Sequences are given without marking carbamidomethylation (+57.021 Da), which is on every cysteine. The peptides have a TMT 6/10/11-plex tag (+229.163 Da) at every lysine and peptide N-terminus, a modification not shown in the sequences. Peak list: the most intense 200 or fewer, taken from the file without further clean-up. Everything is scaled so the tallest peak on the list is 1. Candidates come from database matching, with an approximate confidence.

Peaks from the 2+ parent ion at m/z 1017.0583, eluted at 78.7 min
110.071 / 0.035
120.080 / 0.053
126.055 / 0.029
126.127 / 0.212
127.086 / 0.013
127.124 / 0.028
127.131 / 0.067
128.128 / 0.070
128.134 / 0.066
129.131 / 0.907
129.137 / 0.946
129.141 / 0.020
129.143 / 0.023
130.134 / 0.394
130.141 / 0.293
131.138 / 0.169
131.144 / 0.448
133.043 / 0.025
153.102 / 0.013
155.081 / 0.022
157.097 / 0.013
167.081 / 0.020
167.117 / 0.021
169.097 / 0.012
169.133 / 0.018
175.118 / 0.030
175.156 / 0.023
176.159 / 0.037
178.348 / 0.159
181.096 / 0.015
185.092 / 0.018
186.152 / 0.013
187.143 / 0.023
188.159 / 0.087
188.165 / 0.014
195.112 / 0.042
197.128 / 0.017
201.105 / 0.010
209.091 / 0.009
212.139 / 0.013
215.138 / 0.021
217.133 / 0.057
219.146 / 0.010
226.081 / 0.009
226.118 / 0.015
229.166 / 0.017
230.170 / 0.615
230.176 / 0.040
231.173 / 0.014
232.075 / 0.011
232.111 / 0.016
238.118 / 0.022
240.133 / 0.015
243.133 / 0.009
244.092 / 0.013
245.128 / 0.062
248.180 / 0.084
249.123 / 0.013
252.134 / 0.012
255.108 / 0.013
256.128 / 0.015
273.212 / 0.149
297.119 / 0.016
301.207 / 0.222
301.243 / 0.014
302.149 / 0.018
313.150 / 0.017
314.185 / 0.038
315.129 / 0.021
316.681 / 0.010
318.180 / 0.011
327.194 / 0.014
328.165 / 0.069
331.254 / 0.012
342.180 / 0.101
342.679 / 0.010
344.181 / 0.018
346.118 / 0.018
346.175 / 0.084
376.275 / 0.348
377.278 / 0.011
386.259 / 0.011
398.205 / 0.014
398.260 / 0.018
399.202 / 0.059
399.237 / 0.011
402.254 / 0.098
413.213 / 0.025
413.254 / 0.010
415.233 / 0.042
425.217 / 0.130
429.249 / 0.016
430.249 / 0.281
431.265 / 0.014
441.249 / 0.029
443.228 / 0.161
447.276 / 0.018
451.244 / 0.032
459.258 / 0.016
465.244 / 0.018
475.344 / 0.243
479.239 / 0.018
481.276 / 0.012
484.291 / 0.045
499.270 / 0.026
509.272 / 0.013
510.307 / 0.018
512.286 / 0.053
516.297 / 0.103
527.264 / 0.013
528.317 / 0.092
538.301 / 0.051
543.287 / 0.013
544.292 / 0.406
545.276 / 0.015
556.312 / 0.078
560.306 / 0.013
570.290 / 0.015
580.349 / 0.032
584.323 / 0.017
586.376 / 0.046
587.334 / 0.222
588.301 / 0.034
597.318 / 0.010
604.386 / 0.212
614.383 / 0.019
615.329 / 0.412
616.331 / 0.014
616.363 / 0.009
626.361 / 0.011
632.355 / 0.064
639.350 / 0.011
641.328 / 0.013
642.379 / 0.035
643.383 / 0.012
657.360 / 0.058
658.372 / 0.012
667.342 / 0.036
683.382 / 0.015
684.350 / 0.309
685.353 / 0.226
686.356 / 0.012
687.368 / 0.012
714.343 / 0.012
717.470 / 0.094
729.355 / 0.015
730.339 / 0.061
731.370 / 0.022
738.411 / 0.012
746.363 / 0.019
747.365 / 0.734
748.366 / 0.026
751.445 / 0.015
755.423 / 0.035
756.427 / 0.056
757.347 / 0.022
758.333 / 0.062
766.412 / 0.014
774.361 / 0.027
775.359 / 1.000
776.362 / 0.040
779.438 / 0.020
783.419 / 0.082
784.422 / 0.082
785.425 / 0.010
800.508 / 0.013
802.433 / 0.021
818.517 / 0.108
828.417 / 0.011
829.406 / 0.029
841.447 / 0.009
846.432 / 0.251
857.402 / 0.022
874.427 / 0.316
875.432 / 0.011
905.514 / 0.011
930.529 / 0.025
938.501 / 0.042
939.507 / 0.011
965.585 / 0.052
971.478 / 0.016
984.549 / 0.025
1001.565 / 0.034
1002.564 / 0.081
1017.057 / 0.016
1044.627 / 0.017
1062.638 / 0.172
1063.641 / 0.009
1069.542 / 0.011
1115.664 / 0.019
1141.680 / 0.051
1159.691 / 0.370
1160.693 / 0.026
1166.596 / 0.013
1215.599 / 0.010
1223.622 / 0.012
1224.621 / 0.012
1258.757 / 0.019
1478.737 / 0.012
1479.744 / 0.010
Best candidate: AENACVPPFTIEVK [0.99]
Modifications: only the fixed ones
Molecular formula: C86[13C]8H151N19[15N]2O26S
Calculated mass: 2032.1069 Da
Precursor error: -2.4 ppm
Cleavages seen: 13 of 13
From protein: Glycine amidinotransferase, mitochondrial (GATM, P50440)
Position in protein: 83-96
Measured neutral mass: 2032.102 Da
Residues whose order the peaks leave open: none
Marked peaks: imm F at 120.080 | reporter ion at 126.127 | reporter ion at 127.124 | reporter ion at 127.131 | reporter ion at 128.128 | reporter ion at 128.134 | reporter ion at 129.131 | reporter ion at 129.137 | reporter ion at 129.141 | reporter ion at 129.143 | reporter ion at 130.134 | reporter ion at 130.141 | reporter ion at 131.138 | reporter ion at 131.144 | imm C(cam) at 133.043 | PP-CO internal at 167.117 | VP-CO internal at 169.133 | TI-CO internal at 187.143 | PP internal at 195.112 | VP internal at 197.128 | TI internal at 215.138 | PF-CO internal at 217.133 | EN-H2O internal at 226.081 | tag ion at 230.170 | tag ion isotope at 231.173 | AC internal at 232.075 | IE internal at 243.133 | EN internal at 244.092 | PF internal at 245.128 | FT internal at 249.123 | a1+ at 273.212 | ENA-H2O internal at 297.119 | b1+ at 301.207 | ENA internal at 315.129 | PFT-H2O internal at 328.165 | PPF internal at 342.180 | TIE internal at 344.181 | NAC internal at 346.118 | PFT internal at 346.175 | y1+ at 376.275 | y1+ isotope at 377.278 | a2+ at 402.254 | b2+ at 430.249 | VPPF internal at 441.249 | PPFT internal at 443.228 | PFTI internal at 459.258 | y2+ at 475.344 | a3+ at 516.297 | b3-NH3+ at 527.264 | b3+ at 544.292 | PPFTI internal at 556.312 | y8++ at 580.349 | y3-H2O+ at 586.376 | a4+ at 587.334 | PFTIE internal at 588.301 | b4-H2O+ at 597.318 | y3+ at 604.386 | b4+ at 615.329 | b4+ isotope at 616.331 | PPFTIE internal at 685.353 | PPFTIE internal isotope at 686.356 | PFTIEV internal at 687.368 | y4+ at 717.470 | a5+ at 747.365 | a5+ isotope at 748.366 | b5-H2O+ at 757.347 | b5-NH3+ at 758.333 | b5+ at 775.359 | b5+ isotope at 776.362 | y5-H2O+ at 800.508 | y12++ at 802.433 | y5+ at 818.517 | a6+ at 846.432 | b6-NH3+ at 857.402 | b6+ at 874.427 | b6+ isotope at 875.432 | y6+ at 965.585 | b7+ at 971.478 | prec++ at 1017.057 | y7-H2O+ at 1044.627 | y7+ at 1062.638 | y7+ isotope at 1063.641 | y8-H2O+ at 1141.680 | y8+ at 1159.691 | y8+ isotope at 1160.693 | b9+ at 1215.599 | y9+ at 1258.757

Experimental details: Species in the dataset: Homo sapiens and Mus musculus. Recorded for this sample: material: patient-derived xenograft tumor; clinical group: ER-positive breast cancer; fraction: 04. The protease here was trypsin. Instrument: LTQ Orbitrap; fragmentation: HCD.